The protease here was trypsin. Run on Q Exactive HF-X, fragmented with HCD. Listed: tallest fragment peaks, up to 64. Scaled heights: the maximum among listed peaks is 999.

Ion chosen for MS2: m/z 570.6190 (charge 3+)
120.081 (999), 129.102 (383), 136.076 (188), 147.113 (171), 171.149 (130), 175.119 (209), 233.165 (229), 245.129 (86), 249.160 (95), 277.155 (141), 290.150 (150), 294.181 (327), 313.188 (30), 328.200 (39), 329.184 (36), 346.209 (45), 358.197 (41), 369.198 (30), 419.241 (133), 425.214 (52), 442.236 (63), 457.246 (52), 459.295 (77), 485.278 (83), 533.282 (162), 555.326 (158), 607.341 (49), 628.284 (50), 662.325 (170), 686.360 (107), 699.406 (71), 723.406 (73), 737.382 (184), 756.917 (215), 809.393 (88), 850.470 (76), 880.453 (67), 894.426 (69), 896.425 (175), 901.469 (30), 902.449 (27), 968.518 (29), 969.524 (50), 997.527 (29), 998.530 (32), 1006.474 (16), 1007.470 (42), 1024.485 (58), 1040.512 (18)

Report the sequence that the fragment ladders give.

Precursor neutral mass is 1708.835 Da (m/z 570.6190, charge state 3+).

y ions: C-terminus first, starting mass water plus a proton (19.018):
y1 175.119: +156.101 = R
y3 419.241: +244.122 = a gap consistent with F + P, or L/I + M
y4 533.282: +114.041 = N
y5 662.325: +129.043 = E
y6 809.393: +147.068 = F
y7 896.425: +87.032 = S
y8 1024.485: +128.060 = Q
The last y ion falls 685.36 short of MH+, which corresponds to a gap (residues unknown)

Series: b; read from: N-terminus; start: a proton (1.007):
b ion 328.200: +327.193 = a gap (residues unknown)
b ion 442.236: +114.036 = N
b ion 555.326: +113.090 = L/I
b ion 686.360: +131.034 = M
b ion 901.469: +215.109 = a gap consistent with K + S, or N + T, or Q + S

So far the sequence reads (327.193 Da)NLMQSFEN(244.122 Da)R, with masses in place of the unread parts. Leu and Ile weigh the same, so both are written L.

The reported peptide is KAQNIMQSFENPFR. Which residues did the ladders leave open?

KAQ accounts for the 327.193 gap (calc. 327.191).
PF accounts for the 244.122 gap (calc. 244.121).
Peptide mass: 1708.836 Da (calculated).

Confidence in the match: 0.99
Peak assignments:
m/z 120.081: imm F
m/z 175.119: y(1)
m/z 245.129: int PF
m/z 328.200: b(3)
m/z 419.241: y(3)
m/z 425.214: b(4)-NH3
m/z 442.236: b(4)
m/z 533.282: y(4)
m/z 555.326: b(5)
m/z 662.325: y(5)
m/z 686.360: b(6)
m/z 809.393: y(6)
m/z 896.425: y(7)
m/z 901.469: b(8)
m/z 1006.474: y(8)-H2O
m/z 1007.470: y(8)-NH3
m/z 1024.485: y(8)